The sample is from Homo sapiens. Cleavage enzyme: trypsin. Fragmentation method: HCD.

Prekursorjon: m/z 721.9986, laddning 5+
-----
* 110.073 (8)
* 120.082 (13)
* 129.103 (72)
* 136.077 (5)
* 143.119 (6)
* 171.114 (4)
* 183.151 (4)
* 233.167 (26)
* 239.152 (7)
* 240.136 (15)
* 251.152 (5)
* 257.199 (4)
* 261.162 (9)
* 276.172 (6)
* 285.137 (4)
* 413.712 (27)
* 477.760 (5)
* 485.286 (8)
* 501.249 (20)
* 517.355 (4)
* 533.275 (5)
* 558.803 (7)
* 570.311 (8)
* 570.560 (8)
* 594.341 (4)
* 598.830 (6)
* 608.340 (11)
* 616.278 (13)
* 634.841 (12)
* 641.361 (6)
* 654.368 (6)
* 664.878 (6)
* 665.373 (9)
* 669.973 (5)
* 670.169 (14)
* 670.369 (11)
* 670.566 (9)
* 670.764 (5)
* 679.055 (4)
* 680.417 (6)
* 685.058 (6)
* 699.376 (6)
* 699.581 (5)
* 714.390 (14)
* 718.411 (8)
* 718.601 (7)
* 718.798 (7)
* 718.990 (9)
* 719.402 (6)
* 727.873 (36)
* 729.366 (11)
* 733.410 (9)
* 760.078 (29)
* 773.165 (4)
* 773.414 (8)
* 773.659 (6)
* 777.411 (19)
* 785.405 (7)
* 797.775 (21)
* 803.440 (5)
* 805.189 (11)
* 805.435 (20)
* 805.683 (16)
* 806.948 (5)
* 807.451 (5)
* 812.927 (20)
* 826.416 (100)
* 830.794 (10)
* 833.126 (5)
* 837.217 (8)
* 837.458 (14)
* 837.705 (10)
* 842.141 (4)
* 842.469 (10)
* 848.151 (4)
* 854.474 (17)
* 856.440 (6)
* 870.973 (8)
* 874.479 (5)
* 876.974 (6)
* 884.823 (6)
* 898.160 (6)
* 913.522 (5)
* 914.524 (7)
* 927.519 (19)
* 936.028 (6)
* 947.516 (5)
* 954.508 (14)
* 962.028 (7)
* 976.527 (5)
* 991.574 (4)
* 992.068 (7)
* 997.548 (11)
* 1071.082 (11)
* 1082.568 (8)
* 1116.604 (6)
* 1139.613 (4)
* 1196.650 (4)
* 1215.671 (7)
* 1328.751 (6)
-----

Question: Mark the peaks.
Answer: 501.25 y3 +YYR; 616.28 y4 +D; 729.37 y5 +L; 826.42 y6 +P; 413.71 y6++; 954.51 y7 +K; 477.76 y7++; 1082.57 y8 +Q; 634.84 y10++ +SV; 727.87 y12++ +GE; 777.41 y13++ +V; 812.93 y14++ +A; 876.97 y15++ +K; 962.03 y17++ +GL; 997.55 y18++ +A; 665.37 y18+++; 1071.08 y19++ +F; 714.39 y19+++; 1139.61 y20++ +H; 760.08 y20+++; 797.78 y21+++ +I; 830.79 y22+++ +V; 854.47 y23+++ +A; 898.16 y24+++ +M; 261.16 b2 +LF; 517.36 b4 +KK; 680.42 b5 +Y; 914.52 b7 +SF; 1116.60 b9 +MA; 558.80 b9++; 1215.67 b10 +V; 608.34 b10++; 1328.75 b11 +I; 664.88 b11++; 733.41 b12++ +H; 806.95 b13++ +F; 842.47 b14++ +A; 870.97 b15++ +G; 927.52 b16++ +L; 991.57 b17++ +K; 685.06 b18+++ +A; 842.14 b23+++; 884.82 b24+++ +Q; 533.28 y8-NH3++; 233.17 a2; 718.60 precursor-NH3^5; 143.12 AV-CO internal; 171.11 AV internal; 251.15 IH internal; 257.20 KK internal; 276.17 FK internal; 285.14 HF internal; 110.07 imm H; 120.08 imm F; 136.08 imm Y; 718.80 precursor-NH3^5 isotope; 807.45 b13++ isotope; 992.07 b17++ isotope

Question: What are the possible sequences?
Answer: {"LFKKYSFMAVIHFAGLKAVGESVQKPLDYYR": 0.99}